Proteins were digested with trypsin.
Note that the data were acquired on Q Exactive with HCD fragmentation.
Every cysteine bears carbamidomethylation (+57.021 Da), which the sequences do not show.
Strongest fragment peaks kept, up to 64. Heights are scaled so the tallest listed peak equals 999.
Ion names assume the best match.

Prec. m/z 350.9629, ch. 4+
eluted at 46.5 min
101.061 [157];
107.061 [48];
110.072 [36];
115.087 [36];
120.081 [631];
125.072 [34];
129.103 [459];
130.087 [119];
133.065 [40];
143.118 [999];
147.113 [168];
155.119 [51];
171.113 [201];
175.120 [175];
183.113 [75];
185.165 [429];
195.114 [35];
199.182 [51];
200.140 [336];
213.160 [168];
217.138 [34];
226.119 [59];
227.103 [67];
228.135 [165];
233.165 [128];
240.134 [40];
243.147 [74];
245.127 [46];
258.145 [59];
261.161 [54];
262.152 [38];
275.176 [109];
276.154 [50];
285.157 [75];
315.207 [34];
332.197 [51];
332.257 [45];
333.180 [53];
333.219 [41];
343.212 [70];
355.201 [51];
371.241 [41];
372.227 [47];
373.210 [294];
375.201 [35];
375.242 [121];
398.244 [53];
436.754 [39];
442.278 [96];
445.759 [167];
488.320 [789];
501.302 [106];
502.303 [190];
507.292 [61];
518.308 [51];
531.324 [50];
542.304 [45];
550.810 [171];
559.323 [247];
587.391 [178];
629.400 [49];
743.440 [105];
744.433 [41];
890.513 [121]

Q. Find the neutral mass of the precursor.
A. Taking the proton mass 1.00728 off the m/z and then multiplying by 4 gives 1399.822 Da.

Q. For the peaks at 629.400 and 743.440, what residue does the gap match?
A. The peaks are 114.040 apart, matching asparagine (N) with residue mass 114.043.

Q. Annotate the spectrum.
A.
| m/z | ion |
|---|---|
| 147.113 | y1 |
| 276.154 | y2 |
| 373.210 | y3 |
| 501.302 | y4 |
| 629.400 | y5 |
| 315.207 | y5++ |
| 743.440 | y6 |
| 372.227 | y6++ |
| 890.513 | y7 |
| 445.759 | y7++ |
| 502.303 | y8++ |
| 559.323 | y9++ |
| 171.113 | b2 |
| 398.244 | b4 |
| 129.103 | y1-H2O |
| 130.087 | y1-NH3 |
| 258.145 | y2-H2O |
| 355.201 | y3-H2O |
| 436.754 | y7-H2O++ |
| 550.810 | y9-NH3++ |
| 143.118 | a2 |
| 200.140 | int LN-CO |
| 227.103 | int PE |
| 228.135 | int LN |
| 233.165 | int LF-CO |
| 243.147 | int NK |
| 261.161 | int LF |
| 285.157 | int GLN |
| 371.241 | int NKK |
| 375.201 | int NLF |
| 518.308 | int FNKK |
| 120.081 | imm F |

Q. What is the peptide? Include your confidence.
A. IGLNLFNKKPEK
Chance of being right: 0.99
Next best: none

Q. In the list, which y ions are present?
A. y1, y2, y3, y4, y5, y6, y7, y8 and y9.

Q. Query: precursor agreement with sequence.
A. Theory gives m/z 350.9620; the error is then +2.7 ppm.

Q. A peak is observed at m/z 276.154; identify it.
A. Identity of m/z 276.154: y2 - the last 2 residues (EK), charge 1+.